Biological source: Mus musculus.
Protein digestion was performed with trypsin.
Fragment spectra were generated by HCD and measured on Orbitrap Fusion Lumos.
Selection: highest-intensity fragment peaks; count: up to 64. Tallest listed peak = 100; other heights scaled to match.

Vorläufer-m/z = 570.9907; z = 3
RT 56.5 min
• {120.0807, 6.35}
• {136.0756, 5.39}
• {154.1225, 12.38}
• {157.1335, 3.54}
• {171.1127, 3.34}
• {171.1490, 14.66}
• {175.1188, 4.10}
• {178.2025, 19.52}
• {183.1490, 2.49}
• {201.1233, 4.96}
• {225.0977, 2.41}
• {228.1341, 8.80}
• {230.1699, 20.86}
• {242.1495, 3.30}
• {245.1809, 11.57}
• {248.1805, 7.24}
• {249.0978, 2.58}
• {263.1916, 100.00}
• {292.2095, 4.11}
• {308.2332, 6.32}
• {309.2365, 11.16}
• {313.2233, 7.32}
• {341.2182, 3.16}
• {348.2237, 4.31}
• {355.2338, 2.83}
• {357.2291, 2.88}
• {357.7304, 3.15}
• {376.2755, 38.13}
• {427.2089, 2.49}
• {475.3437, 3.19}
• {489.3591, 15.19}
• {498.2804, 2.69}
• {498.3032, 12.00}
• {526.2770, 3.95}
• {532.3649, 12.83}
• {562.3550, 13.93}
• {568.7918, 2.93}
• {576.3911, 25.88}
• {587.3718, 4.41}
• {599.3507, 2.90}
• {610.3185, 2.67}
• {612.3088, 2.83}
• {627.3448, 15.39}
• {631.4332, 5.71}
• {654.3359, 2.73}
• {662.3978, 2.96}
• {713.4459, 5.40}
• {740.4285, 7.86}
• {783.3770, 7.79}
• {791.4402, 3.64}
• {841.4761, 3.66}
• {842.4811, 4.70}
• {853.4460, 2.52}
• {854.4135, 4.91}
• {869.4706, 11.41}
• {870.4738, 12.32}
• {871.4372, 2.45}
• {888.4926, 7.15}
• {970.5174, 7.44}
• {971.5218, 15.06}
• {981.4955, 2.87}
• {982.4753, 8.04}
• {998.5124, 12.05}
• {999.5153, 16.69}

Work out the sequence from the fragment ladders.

The precursor, m/z 570.9907 with charge state 3+, has neutral mass 1709.950 Da.

Take water plus a proton (19.018) as the start and read the y series from the C-terminus:
y1 376.2755: +357.2577 = K(+229.16)
y2 489.3591: +113.0836 = L/I
y3 576.3911: +87.0320 = S
y4 713.4459: +137.0548 = H
MH+ - last y ion: 997.51 = an unread stretch

Here is the b series, read from the N-terminus and starting from a proton (1.007):
b? 498.3032: +497.2959 = an unread stretch
b? 627.3448: +129.0416 = E
b? 740.4285: +113.0837 = L/I
b? 869.4706: +129.0421 = E
b? 998.5124: +129.0418 = E

So far the sequence reads <gap 497.2959>ELEEHSLK[+229.1629], with masses in place of the unread parts. Leu and Ile weigh the same, so both are written L.

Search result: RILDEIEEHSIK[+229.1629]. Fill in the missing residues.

497.2959 = RILD (calculated 497.296)
The peptide's calculated mass is 1709.951 Da.

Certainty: 99%
What each peak is:
376.2755  y1
489.3591  y2
245.1809  y2(2+)
576.3911  y3
713.4459  y4
357.2291  y4(2+)
498.3032  b4
627.3448  b5
740.4285  b6
869.4706  b7
998.5124  b8
348.2237  y4-H2O(2+)
610.3185  b5-NH3
981.4955  b8-NH3
599.3507  a5
841.4761  a7
970.5174  a8
230.1699  cleaved tag
870.4738  b7 isotope